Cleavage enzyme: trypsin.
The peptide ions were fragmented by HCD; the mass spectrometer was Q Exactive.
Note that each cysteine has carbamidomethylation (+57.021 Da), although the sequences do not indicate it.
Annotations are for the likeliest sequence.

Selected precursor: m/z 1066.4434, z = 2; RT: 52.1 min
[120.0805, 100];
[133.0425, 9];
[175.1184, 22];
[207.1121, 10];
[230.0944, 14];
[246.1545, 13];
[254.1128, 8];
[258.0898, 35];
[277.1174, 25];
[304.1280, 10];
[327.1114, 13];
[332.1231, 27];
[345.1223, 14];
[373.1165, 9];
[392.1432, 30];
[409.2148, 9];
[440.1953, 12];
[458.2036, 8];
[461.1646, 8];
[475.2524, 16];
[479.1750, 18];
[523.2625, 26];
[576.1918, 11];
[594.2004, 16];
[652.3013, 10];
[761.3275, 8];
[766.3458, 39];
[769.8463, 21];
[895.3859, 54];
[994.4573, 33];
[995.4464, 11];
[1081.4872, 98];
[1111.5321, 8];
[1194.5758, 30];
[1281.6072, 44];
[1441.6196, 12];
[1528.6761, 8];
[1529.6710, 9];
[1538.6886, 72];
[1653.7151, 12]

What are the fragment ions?
175.1184 = y1+, 246.1545 = y2+, 409.2148 = y3+, 523.2625 = y4+, 652.3013 = y5+, 766.3458 = y6+, 895.3859 = y7+, 994.4573 = y8+, 1081.4872 = y9+, 1194.5758 = y10+, 1281.6072 = y11+, 1441.6196 = y12+, 1538.6886 = y13+, 769.8463 = y13++, 1653.7151 = y14+, 479.1750 = b4+, 594.2004 = b5+, 761.3275 = y13-NH3++, 332.1231 = b3-H2O+, 461.1646 = b4-H2O+, 576.1918 = b5-H2O+, 230.0944 = internal PC-CO, 258.0898 = internal PC, 277.1174 = internal FE, 327.1114 = internal PCS-H2O, 345.1223 = internal PCS, 373.1165 = internal DPC, 392.1432 = internal FED, 458.2036 = internal PCSL, 120.0805 = F immonium, 133.0425 = C(cam) immonium

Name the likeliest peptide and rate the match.
N[+0.9840]SFEDPCSLSVENENYAR (98%)